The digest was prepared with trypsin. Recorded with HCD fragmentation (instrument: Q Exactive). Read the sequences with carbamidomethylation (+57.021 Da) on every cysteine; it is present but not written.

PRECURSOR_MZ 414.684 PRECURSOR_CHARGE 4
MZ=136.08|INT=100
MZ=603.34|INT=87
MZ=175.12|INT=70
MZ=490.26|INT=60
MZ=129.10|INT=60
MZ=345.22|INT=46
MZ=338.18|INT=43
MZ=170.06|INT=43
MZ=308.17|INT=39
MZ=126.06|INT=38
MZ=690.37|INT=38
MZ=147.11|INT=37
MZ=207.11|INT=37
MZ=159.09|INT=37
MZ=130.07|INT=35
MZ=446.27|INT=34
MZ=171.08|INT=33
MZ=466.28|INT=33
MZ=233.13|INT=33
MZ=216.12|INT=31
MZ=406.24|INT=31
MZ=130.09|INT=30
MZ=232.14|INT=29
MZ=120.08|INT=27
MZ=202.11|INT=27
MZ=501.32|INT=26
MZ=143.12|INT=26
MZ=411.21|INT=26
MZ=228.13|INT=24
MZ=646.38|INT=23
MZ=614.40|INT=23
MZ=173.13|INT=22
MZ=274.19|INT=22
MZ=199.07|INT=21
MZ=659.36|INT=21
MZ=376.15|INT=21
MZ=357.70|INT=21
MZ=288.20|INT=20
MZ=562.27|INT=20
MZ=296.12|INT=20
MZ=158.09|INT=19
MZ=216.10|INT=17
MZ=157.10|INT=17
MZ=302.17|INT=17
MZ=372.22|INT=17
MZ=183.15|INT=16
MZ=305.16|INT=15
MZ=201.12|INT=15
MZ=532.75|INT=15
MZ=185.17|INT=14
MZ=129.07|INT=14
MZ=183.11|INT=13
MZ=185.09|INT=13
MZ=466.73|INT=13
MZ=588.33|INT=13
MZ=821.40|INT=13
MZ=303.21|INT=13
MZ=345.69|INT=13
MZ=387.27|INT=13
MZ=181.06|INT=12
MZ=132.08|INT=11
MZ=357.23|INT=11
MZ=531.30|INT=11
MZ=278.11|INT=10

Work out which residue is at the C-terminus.
K, lysine.

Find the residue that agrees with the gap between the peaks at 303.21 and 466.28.
The spacing comes out at 163.07. That corresponds to tyrosine (Y), residue mass 163.06.

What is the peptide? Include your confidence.
- ESPYDGGEMSHYRK, probability 0.99

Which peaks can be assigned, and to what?
m/z 147.11: y1
m/z 303.21: y2
m/z 466.28: y3
m/z 302.17: y4++
m/z 690.37: y5
m/z 345.69: y5++
m/z 821.40: y6
m/z 411.21: y6++
m/z 532.75: y9++
m/z 129.10: y1-H2O
m/z 130.09: y1-NH3
m/z 466.73: y7-H2O++
m/z 199.07: b2-H2O
m/z 296.12: b3-H2O
m/z 376.15: PYD internal
m/z 136.08: imm Y

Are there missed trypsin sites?
1 missed: after R13.

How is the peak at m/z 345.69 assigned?
m/z 345.69 is due to y5++, that is, the last 5 residues (SHYRK), charge 2+.

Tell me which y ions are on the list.
y1, y2, y3, y4, y5, y6 and y9.